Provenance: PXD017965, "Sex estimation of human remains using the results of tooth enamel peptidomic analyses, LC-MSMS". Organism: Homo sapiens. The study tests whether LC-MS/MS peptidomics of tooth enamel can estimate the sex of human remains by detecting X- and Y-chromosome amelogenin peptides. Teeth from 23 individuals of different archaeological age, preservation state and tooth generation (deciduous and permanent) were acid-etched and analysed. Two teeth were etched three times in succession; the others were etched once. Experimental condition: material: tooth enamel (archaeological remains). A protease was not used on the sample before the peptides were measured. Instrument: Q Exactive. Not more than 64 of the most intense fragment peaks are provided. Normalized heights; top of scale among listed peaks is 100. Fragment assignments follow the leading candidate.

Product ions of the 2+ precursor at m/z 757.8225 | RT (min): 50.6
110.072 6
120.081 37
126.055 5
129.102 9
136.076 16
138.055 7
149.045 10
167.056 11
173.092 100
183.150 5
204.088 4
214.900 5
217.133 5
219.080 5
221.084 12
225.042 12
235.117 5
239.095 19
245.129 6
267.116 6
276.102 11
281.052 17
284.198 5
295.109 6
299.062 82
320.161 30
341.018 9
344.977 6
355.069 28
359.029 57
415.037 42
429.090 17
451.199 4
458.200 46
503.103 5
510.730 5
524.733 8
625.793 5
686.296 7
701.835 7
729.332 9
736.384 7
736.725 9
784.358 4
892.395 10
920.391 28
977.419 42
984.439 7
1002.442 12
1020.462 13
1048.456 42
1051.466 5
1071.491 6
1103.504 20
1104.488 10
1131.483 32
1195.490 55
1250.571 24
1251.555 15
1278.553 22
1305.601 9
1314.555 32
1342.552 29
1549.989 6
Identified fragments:
173.092 → y2 +PG
320.161 → y3 +F
458.200 → b4
686.296 → b6 +PM
920.391 → b8 +AY
977.419 → b9 +G
1048.456 → b10 +A
524.733 → b10++
1195.490 → b11 +M[Oxidation]
1342.552 → b12 +F
1131.483 → b11-CH4SO
1278.553 → b12-CH4SO
892.395 → a8
1020.462 → a10
1314.555 → a12
276.102 → int GAM[Oxidation]
120.081 → imm. F
136.076 → imm. Y
Best candidate: GREDPMAYGAM[Oxidation]FPG
Certainty: almost certain
Monoisotopic mass: 1513.6330 Da
Mass error: -1.7 ppm
Share of listed intensity explained: 50%
Bond coverage: 7 of 13
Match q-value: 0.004
Species: Homo sapiens
Residues whose order the peaks leave open: G1-D4, P5-M6, A7-Y8, P13-G14